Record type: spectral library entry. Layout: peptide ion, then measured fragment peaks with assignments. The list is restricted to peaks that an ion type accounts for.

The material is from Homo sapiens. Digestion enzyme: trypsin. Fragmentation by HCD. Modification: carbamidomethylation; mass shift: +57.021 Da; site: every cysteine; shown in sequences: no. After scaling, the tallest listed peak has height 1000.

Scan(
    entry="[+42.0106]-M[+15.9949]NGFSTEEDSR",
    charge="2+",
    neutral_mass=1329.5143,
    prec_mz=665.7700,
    peak_list=[(120.081, 131, "imm(F)"), (144.076, 20, "internal NG-CO"), (162.059, 41, "a1"), (172.071, 110, "internal NG"), (175.119, 91, "y1"), (190.053, 747, "b1"), (240.098, 17, "b2-CH4SO"), (245.125, 18, "y2-NH3"), (262.151, 452, "y2"), (297.119, 39, "b3-CH4SO"), (304.096, 122, "b2"), (319.140, 125, "internal NGF"), (361.117, 612, "b3"), (377.176, 38, "y3"), (506.219, 207, "y4"), (635.257, 191, "y5"), (736.312, 309, "y6"), (805.324, 41, "y7-H2O"), (823.342, 1000, "y7"), (970.413, 288, "y8"), (1027.434, 160, "y9"), (1124.443, 82, "y10-NH3"), (1141.472, 480, "y10")]
)
Certainty: strong, 90%

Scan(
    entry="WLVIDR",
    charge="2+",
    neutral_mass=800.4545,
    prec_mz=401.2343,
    peak_list=[(112.087, 26, "imm(R-NH3)"), (158.092, 38, "y1-NH3"), (159.091, 396, "imm(W)"), (175.119, 367, "y1"), (185.164, 57, "internal LV-CO"), (201.123, 44, "internal ID-CO"), (213.159, 40, "internal LV"), (229.118, 12, "internal ID"), (272.175, 452, "a2"), (273.118, 75, "y2-NH3"), (290.144, 44, "y2"), (300.170, 107, "b2"), (386.203, 47, "y3-NH3"), (392.719, 81, "precursor-NH3(2+)"), (403.229, 272, "y3"), (441.268, 11, "internal LVID"), (485.272, 25, "y4-NH3"), (502.297, 1000, "y4"), (615.381, 619, "y5")]
)
Certainty: very strong, 99%

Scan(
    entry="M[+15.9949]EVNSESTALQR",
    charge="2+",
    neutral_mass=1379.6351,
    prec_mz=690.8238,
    peak_list=[(175.119, 75, "y1"), (213.087, 60, "b2-CH4SO"), (249.090, 81, "a2"), (259.074, 106, "b2-H2O"), (277.086, 469, "b2"), (312.156, 74, "b3-CH4SO"), (376.154, 643, "b3"), (487.297, 114, "y4"), (675.378, 272, "y6"), (804.418, 216, "y7"), (891.453, 506, "y8"), (1005.494, 1000, "y9"), (1104.566, 420, "y10")]
)
Certainty: very strong, 99%